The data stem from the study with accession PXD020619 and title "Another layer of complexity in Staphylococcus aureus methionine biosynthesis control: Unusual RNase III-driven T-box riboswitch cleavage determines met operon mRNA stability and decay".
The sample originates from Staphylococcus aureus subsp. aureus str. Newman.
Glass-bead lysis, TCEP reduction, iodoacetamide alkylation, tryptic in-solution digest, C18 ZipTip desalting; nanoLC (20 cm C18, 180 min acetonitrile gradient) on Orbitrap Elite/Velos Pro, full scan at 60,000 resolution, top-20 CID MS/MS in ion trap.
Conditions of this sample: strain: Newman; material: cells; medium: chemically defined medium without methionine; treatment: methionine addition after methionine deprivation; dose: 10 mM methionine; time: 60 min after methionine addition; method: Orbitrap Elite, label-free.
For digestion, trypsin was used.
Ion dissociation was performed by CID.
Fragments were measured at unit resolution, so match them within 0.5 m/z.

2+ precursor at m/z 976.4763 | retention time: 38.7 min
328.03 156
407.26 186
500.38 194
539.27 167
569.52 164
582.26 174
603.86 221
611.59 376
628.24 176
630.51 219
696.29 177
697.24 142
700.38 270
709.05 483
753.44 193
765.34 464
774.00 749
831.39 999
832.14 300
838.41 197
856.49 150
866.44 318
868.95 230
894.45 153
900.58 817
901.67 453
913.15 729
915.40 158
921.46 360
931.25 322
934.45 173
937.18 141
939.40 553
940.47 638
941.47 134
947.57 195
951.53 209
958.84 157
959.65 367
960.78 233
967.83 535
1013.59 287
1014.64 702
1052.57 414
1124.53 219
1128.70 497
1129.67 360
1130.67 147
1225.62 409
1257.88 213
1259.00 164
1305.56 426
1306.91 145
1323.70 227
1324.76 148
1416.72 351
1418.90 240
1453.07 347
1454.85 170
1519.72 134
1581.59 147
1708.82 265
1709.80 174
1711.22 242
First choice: [+57.0215]-YADEC[+57.0215]KDIATVEQKPK
Assignment confidence: good
Lower-ranked matches: none
PTMs: carbamidomethylation on the N-terminus and carbamidomethylation on C5; Molecular formula: C83H134N22O30S; Monoisotopic mass: 1950.9357 Da; Explained intensity: 42%; Cleavages seen: 11 of 15; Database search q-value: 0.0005; Species: Staphylococcus aureus
Annotation: b3 407.26 | y4 500.38 | b5 696.29 | y12²⁺ 709.05 | y14²⁺ 831.39 | y15²⁺ 866.44 | y8 900.58 | y8 iso1 901.67 | b7-H2O 921.46 | b7 939.40 | prec-H2O²⁺ 967.83 | y9 1013.59 | b8 1052.57 | y10 1128.70 | y10 iso1 1129.67 | b11-H2O 1305.56 | b11 1323.70 | b11 iso1 1324.76 | y12 1416.72 | b14 1708.82 | b14 iso1 1709.80